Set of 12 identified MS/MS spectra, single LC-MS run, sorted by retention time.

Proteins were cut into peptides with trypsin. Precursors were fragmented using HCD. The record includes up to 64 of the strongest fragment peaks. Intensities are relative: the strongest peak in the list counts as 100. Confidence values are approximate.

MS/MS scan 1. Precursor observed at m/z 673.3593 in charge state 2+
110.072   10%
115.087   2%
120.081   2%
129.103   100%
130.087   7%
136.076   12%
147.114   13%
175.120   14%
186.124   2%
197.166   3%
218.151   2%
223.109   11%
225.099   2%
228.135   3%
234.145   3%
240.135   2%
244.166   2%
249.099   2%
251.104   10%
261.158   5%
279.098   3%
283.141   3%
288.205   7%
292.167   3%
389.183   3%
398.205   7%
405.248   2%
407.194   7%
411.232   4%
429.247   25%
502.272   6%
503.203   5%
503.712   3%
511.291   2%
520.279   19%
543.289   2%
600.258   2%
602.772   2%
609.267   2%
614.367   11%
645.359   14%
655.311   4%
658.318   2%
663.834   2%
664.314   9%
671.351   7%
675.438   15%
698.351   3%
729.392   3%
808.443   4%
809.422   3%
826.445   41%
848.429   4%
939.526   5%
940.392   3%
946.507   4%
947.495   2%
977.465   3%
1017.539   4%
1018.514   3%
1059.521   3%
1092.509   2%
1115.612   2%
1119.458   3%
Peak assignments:
147.114: y_1+ +K
261.158: y_2+ +N
429.247: y_4+ +PA
614.367: y_6+ +GK
729.392: y_7+ +D
826.445: y_8+ +P
939.526: y_9+ +I
279.098: b_2+ +DY
407.194: b_3+ +K
520.279: b_4+ +I
543.289: b_10++
129.103: y_1-H2O+
130.087: y_1-NH3+
808.443: y_8-H2O+
809.422: y_8-NH3+
389.183: b_3-H2O+
502.272: b_4-H2O+
251.104: a_2+
283.141: PAN internal
398.205: PDGK internal
405.248: YKI internal
136.076: imm. Y
Suggested sequence: DYKIPDGKPANK
Match confidence: 0.99
Mods: none; Elemental formula: C60H96N16O19; Theoretical neutral mass: 1344.7038 Da

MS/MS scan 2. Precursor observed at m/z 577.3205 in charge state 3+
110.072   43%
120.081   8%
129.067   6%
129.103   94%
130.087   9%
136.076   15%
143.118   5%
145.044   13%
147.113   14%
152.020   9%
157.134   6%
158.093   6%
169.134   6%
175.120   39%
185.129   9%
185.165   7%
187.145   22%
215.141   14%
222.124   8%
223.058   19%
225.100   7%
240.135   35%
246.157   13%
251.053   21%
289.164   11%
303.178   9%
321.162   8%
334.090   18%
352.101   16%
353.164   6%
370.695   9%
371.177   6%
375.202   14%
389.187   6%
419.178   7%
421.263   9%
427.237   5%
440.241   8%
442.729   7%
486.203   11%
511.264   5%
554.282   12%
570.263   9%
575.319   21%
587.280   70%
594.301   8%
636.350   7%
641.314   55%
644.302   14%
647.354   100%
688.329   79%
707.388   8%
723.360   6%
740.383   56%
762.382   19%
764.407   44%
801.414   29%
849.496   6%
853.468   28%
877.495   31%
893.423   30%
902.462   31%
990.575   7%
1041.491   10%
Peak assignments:
175.120: y_1+ +R
246.157: y_2+ +A
303.178: y_3+ +G
440.241: y_4+ +H
554.282: y_5+ +N
641.314: y_6+ +S
321.162: y_6++
740.383: y_7+ +V
370.695: y_7++
853.468: y_8+ +I
427.237: y_8++
185.129: b_2+ +LA
636.350: b_7+
707.388: b_8+ +A
764.407: b_9+ +G
877.495: b_10+ +I
990.575: b_11+ +I
158.093: y_1-NH3+
723.360: y_7-NH3+
157.134: a_2+
849.496: a_10+
110.072: imm. H
Suggested sequence: LAVHSGAAGIIVSNHGAR
Match confidence: 0.99
Mods: none; Elemental formula: C74H124N26O22; Theoretical neutral mass: 1728.9383 Da

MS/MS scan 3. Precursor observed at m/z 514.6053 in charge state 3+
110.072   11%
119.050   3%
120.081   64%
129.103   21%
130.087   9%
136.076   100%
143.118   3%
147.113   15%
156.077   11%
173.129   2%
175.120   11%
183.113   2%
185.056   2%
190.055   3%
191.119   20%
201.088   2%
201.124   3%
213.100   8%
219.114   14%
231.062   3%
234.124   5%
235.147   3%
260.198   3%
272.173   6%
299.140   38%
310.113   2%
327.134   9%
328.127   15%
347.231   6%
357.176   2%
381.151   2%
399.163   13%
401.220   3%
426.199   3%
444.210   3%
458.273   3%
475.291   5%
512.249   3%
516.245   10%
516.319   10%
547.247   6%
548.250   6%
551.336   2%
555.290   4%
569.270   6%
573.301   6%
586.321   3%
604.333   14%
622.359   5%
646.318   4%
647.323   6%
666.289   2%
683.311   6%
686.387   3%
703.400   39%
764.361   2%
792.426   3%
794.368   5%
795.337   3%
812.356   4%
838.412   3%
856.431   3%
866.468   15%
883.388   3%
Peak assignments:
147.113: y_1+ +K
622.359: y_6+
856.431: y_8+ +SM[Oxidation]
401.220: b_5+
573.301: b_7+ +AT
686.387: b_8+ +L
129.103: y_1-H2O+
130.087: y_1-NH3+
792.426: y_8-CH4SO+
838.412: y_8-H2O+
120.081: b_3-H2O++
555.290: b_7-H2O+
569.270: b_12-NH3++
136.076: imm. Y
Suggested sequence: KGAGSATLSM[Oxidation]AYAAVK
Match confidence: 0.90
Mods: oxidation on M10; Elemental formula: C66H112N18O22S; Theoretical neutral mass: 1540.7919 Da

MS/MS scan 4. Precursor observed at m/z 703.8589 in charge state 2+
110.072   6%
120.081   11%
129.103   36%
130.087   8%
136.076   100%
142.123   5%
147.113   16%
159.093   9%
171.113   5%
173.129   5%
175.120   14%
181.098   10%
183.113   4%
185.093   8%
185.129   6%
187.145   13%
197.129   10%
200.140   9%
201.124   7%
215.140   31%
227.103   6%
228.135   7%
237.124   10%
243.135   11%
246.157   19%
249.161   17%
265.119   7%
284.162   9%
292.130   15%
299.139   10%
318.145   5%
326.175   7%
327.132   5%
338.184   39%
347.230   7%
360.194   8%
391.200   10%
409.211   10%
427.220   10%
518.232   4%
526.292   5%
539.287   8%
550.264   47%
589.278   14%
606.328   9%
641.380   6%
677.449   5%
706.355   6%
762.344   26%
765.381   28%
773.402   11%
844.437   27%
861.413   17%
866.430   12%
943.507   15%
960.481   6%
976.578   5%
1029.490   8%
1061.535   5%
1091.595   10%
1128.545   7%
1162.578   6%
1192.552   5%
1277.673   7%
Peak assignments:
175.120: y_1+ +R
246.157: y_2+ +A
589.278: y_5+ +PMD
773.402: y_7+ +AL
844.437: y_8+ +A
943.507: y_9+ +V
318.145: b_3-H2O+
391.200: YQV internal
136.076: imm. Y
Suggested sequence: ATYQVAALPMDAR
Match confidence: 0.99
Mods: none; Elemental formula: C61H99N17O19S; Theoretical neutral mass: 1405.7024 Da
Likely also present: LTYYTPEYQTK, charge 2, m/z 703.84; its peaks: y_1+ 147.113, b_2+ 215.140, y_4+ 539.287, y_6+ 765.381, y_7+ 866.430, y_8+ 1029.490, y_9+ 1192.552

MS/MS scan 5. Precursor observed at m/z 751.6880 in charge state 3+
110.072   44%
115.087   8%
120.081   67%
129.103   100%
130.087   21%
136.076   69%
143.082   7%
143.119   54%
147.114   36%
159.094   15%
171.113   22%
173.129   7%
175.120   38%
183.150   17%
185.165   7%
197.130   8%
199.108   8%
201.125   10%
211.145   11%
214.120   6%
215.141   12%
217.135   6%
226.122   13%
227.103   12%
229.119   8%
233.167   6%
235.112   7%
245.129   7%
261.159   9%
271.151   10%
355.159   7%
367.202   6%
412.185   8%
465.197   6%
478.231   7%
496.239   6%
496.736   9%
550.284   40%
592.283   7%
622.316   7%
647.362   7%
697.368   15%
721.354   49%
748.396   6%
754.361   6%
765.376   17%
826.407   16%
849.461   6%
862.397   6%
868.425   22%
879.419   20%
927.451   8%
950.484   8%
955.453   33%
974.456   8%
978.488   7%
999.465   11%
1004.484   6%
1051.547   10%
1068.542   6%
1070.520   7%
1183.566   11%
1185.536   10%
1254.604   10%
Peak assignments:
147.114: y_1+ +K
367.202: y_3+ +GY
496.239: y_4+ +E
721.354: y_6+ +PQ
868.425: y_7+ +F
999.465: y_8+ +M
1070.520: y_9+ +A
1185.536: y_10+ +D
271.151: b_2+ +NR
697.368: b_6+
826.407: b_7+ +E
955.453: b_8+ +E
478.231: b_8++
1068.542: b_9+ +L
1183.566: b_10+ +D
592.283: b_10++
1254.604: b_11+ +A
879.419: b_15++
129.103: y_1-H2O+
130.087: y_1-NH3+
183.150: PL-CO internal
197.130: LT-H2O internal
201.125: LD-CO internal
211.145: PL internal
215.141: LT internal
217.135: FP-CO internal
226.122: PQ internal
229.119: LD internal
245.129: FP internal
412.185: PQEG internal
120.081: imm. F
136.076: imm. Y
Suggested sequence: NRPLTDEELDAMFPQEGYK
Match confidence: 0.99
Mods: none; Elemental formula: C98H149N25O34S; Theoretical neutral mass: 2252.0419 Da

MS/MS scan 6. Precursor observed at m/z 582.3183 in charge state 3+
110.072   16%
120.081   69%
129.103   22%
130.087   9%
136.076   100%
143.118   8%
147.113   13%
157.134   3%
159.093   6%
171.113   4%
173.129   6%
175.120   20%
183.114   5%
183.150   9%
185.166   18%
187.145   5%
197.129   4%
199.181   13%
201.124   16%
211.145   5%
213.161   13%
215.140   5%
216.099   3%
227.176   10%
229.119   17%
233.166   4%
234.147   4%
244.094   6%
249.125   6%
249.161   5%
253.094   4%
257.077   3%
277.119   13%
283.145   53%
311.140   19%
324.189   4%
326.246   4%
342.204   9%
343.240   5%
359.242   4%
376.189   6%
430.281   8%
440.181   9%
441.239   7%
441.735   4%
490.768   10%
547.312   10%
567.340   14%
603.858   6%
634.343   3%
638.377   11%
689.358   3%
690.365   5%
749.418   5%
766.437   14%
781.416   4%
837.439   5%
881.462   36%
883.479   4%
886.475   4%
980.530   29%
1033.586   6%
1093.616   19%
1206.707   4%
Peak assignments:
175.120: y_1+ +R
359.242: y_3+ +AI
430.281: y_4+ +A
567.340: y_5+ +H
638.377: y_6+ +A
766.437: y_7+ +Q
881.462: y_8+ +D
441.239: y_8++
980.530: y_9+ +V
490.768: y_9++
1093.616: y_10+ +L
547.312: y_10++
1206.707: y_11+ +I
603.858: y_11++
311.140: b_2+ +YF
440.181: b_3+ +E
749.418: y_7-NH3+
283.145: a_2+
185.166: VI-CO internal
199.181: IL-CO internal
201.124: EV-CO internal
213.161: VI internal
216.099: DQ-CO internal
227.176: IL internal
229.119: EV internal
244.094: DQ internal
249.125: FE-CO internal
277.119: FE internal
326.246: VIL internal
342.204: EVI internal
376.189: FEV internal
110.072: imm. H
120.081: imm. F
136.076: imm. Y
Suggested sequence: YFEVILVDQAHAAIR
Match confidence: 0.99
Mods: none; Elemental formula: C81H125N21O22; Theoretical neutral mass: 1743.9308 Da

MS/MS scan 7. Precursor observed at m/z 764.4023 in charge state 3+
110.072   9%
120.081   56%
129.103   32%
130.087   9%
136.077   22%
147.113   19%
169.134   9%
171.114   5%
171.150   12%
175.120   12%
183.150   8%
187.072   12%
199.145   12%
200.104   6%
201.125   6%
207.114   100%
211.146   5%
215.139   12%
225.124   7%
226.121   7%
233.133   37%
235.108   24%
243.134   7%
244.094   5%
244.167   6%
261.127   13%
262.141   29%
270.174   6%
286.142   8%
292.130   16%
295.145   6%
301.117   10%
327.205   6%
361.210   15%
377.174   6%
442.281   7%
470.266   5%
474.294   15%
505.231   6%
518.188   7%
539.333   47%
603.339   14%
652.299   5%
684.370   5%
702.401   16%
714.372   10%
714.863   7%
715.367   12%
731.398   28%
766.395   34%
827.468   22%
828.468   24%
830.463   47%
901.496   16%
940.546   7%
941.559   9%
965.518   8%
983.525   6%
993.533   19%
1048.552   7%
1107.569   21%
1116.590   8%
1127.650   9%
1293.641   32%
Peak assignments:
175.120: y_1+ +R
442.281: y_4+ +PLG
539.333: y_5+ +P
270.174: y_5++
702.401: y_6+ +Y
830.463: y_7+ +Q
901.496: y_8+ +A
1048.552: y_9+ +F
261.127: b_2+ +M[Oxidation]I
684.370: b_6+
233.133: a_2+
327.205: PTK internal
120.081: imm. F
136.077: imm. Y
Suggested sequence: M[Oxidation]IPTKPMVVETFAQYPPLGR
Match confidence: 0.85
Other candidates: anything else (prob. 0.15)
Mods: oxidation on M1; Elemental formula: C105H167N25O28S2; Theoretical neutral mass: 2290.1854 Da
Likely also present: SFGENYVQELVDK, charge 2, m/z 764.37; its peaks: y_1+ 147.113, b_2+ 235.108, y_2+ 262.141, b_3+ 292.130, y_3+ 361.210, y_4+ 474.294, y_5+ 603.339, y_6+ 731.398, y_8+ 993.533, y_9+ 1107.569, y_11+ 1293.641

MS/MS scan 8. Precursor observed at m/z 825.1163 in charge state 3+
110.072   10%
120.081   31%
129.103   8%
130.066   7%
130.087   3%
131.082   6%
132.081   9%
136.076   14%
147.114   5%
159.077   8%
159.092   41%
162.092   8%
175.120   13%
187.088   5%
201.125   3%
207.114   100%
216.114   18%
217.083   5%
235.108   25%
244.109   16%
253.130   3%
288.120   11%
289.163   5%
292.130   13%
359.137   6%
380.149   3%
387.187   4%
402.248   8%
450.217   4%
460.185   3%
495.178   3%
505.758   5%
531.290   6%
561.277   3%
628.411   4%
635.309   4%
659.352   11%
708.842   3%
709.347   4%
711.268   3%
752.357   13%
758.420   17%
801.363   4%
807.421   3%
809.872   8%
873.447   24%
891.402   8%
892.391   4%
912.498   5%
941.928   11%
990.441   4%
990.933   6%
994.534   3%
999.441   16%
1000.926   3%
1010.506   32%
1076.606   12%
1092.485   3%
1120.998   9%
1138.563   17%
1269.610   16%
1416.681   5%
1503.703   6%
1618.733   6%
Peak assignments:
147.114: y_1+ +K
628.411: y_6+
1076.606: y_10+
994.534: y_18++
159.077: b_2+ +SA
288.120: b_3+ +E
387.187: b_4+ +V
129.103: y_1-H2O+
130.087: y_1-NH3+
201.125: y_4-NH3++
131.082: a_2+
110.072: imm. H
136.076: imm. Y
Suggested sequence: SAEVVSLLQYHAVPSYTPIGTLK
Match confidence: 0.90
Mods: none; Elemental formula: C114H181N27O34; Theoretical neutral mass: 2472.3264 Da

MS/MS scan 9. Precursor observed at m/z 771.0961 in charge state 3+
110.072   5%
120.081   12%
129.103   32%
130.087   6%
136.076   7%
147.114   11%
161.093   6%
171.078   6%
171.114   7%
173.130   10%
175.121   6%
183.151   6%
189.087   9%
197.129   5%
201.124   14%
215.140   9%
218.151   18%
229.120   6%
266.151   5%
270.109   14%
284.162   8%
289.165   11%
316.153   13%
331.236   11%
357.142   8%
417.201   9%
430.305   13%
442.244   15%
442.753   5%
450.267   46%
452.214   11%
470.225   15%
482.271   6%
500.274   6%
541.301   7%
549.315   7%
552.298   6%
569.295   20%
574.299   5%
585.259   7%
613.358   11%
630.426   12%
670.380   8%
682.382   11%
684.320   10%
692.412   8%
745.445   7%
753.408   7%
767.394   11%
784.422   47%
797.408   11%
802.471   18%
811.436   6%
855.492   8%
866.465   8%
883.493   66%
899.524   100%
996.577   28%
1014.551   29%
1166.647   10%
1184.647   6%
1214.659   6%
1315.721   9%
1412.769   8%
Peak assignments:
147.114: y_1+ +K
218.151: y_2+ +A
331.236: y_3+ +I
430.305: y_4+ +V
630.426: y_6+ +SI
745.445: y_7+ +D
802.471: y_8+ +G
899.524: y_9+ +P
450.267: y_9++
1014.551: y_10+ +D
1214.659: y_12+ +SL
1315.721: y_13+ +T
500.274: b_4+
613.358: b_5+ +L
670.380: b_6+ +G
784.422: b_7+ +N
883.493: b_8+ +V
996.577: b_9+ +L
549.315: b_10++ +T
1184.647: b_11+ +S
1412.769: b_13+ +LD
129.103: y_1-H2O+
130.087: y_1-NH3+
201.124: y_2-NH3+
767.394: b_7-NH3+
866.465: b_8-NH3+
1166.647: b_11-H2O+
855.492: a_8+
161.093: TS-CO internal
171.078: TS-H2O internal
171.114: LG internal
189.087: TS internal
197.129: LT-H2O internal
215.140: LT internal
229.120: LD internal
270.109: DPG internal
316.153: SLD internal
357.142: PGDS internal
417.201: TSLD internal
470.225: PGDSI internal
569.295: PGDSIV internal
Suggested sequence: KLEELGNVLTSLDPGDSIVIAK
Match confidence: 0.99
Mods: none; Elemental formula: C102H175N25O35; Theoretical neutral mass: 2310.2682 Da

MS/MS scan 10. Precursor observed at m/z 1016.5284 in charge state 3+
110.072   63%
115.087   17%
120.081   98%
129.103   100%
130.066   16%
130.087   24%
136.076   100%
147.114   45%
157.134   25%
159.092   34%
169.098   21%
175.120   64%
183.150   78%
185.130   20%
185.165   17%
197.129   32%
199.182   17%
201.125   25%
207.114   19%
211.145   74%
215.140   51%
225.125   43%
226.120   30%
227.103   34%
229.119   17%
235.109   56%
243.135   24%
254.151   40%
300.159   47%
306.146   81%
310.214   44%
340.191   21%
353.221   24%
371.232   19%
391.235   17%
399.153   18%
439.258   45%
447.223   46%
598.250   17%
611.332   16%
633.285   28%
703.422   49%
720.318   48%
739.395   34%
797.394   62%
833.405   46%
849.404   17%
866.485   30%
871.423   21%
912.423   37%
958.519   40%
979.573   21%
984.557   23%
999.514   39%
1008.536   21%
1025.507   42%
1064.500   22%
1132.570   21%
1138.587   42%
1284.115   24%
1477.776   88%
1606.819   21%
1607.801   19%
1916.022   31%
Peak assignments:
175.120: y_1+ +R
611.332: y_5+
797.394: y_7+ +GE
912.423: y_8+ +D
1025.507: y_9+ +L
1138.587: y_10+ +L
1477.776: y_13+ +PEI
739.395: y_13++
1606.819: y_14+ +E
1916.022: y_17+ +PIV
958.519: y_17++
235.109: b_2+ +YA
306.146: b_3+ +A
1132.570: b_11+
207.114: a_2+
300.159: GIE internal
310.214: LVP internal
340.191: PEI internal
439.258: PIVE internal
110.072: imm. H
136.076: imm. Y
Suggested sequence: YAAISQDNGLVPIVEPEILLDGEHGIER
Match confidence: 0.90
Mods: none; Elemental formula: C135H215N35O45; Theoretical neutral mass: 3046.5611 Da

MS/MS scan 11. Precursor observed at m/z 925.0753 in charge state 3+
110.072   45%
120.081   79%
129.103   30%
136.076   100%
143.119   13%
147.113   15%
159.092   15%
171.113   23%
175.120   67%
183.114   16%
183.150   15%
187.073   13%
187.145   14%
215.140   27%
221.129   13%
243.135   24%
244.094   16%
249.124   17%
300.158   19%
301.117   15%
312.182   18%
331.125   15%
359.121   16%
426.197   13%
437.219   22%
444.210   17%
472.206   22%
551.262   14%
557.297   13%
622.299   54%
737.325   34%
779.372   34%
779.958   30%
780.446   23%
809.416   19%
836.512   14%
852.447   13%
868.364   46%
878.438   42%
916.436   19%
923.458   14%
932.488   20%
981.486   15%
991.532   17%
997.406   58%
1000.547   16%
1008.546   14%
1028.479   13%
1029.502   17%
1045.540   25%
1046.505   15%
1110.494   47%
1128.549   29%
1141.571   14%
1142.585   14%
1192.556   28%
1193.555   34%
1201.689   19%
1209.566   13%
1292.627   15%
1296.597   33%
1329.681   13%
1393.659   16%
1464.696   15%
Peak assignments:
175.120: y_1+ +R
437.219: y_3+ +FD
622.299: y_5+ +GQ
737.325: y_6+ +D
868.364: y_7+ +M
997.406: y_8+ +E
1110.494: y_9+ +L
1209.566: y_10+ +V
1296.597: y_11+ +S
301.117: GNE internal
120.081: imm. F
136.076: imm. Y
Suggested sequence: FSYGPDTYFGNEVSVLEMDGQFDR
Match confidence: 0.90
Mods: none; Elemental formula: C124H173N29O42S; Theoretical neutral mass: 2772.2014 Da

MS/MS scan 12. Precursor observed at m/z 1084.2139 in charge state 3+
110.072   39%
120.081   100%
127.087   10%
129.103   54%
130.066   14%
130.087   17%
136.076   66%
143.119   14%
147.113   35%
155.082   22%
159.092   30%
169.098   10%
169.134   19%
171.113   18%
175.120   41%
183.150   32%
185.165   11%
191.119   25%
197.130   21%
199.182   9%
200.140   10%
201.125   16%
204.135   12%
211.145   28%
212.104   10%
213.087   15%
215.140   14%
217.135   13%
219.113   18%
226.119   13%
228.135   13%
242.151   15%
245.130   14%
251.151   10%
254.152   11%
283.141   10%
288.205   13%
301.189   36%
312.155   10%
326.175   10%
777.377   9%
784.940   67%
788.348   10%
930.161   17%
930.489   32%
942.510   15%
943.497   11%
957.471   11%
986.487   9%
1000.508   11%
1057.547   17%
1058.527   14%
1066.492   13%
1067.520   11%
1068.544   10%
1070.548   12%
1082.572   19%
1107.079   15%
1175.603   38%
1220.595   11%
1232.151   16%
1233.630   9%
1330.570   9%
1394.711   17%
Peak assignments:
175.120: y_1+ +R
288.205: y_2+ +L
784.940: y_13++
942.510: y_16++ +TVD
1057.547: y_18++ +DD
1107.079: y_19++ +V
1175.603: y_20++ +H
1232.151: y_21++ +I
1394.711: y_24++ +PDI
219.113: b_2+ +AF
788.348: b_7+
1066.492: b_19-H2O++
191.119: a_2+
312.155: VDP internal
326.175: PDI internal
110.072: imm. H
120.081: imm. F
Suggested sequence: AFEDPDIIHVDDTVDPVRDLEIISEELR
Match confidence: 0.90
Mods: none; Elemental formula: C142H224N36O51; Theoretical neutral mass: 3249.6041 Da